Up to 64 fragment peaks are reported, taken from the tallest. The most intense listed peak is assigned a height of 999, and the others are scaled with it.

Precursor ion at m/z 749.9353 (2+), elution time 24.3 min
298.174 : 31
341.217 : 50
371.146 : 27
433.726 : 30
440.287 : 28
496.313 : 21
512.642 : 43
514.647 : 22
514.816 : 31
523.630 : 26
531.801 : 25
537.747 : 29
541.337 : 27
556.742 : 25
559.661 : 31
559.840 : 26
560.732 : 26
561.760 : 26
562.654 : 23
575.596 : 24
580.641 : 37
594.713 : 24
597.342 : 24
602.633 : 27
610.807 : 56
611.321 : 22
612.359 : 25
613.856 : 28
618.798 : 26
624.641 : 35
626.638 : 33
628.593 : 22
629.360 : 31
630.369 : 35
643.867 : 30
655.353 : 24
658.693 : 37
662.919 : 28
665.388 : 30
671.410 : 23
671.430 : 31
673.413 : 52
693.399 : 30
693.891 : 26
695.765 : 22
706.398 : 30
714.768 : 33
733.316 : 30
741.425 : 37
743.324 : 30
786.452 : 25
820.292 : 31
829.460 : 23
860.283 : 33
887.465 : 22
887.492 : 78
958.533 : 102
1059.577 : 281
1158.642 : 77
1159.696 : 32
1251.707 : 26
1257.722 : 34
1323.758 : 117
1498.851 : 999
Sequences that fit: {"LGAVVTATDVRPATK": 0.99}
Chemical formula: C65H115N19O21
Theoretical neutral mass: 1497.8515 Da
Precursor mass error: +3.0 ppm
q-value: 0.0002
From protein: NAD(P) transhydrogenase subunit alpha part 1 (CCNA_03414, A0A0H3CC88)
Protein positions: 192-206
Observed mass: 1497.856 Da
Matched peaks: {"b4": 341.217, "b5": 440.287, "b6": 541.337, "y12(2+)": 629.360, "y6": 671.410, "y14(2+)": 693.399, "p-17(2+)": 741.425, "y7": 786.452, "y8": 887.492, "y9": 958.533, "y10": 1059.577, "y11": 1158.642, "b13": 1251.707, "y12": 1257.722, "p": 1498.851}

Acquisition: The biological material was derived from Caulobacter vibrioides NA1000. Cleavage enzyme: trypsin. MS instrument: timsTOF Pro.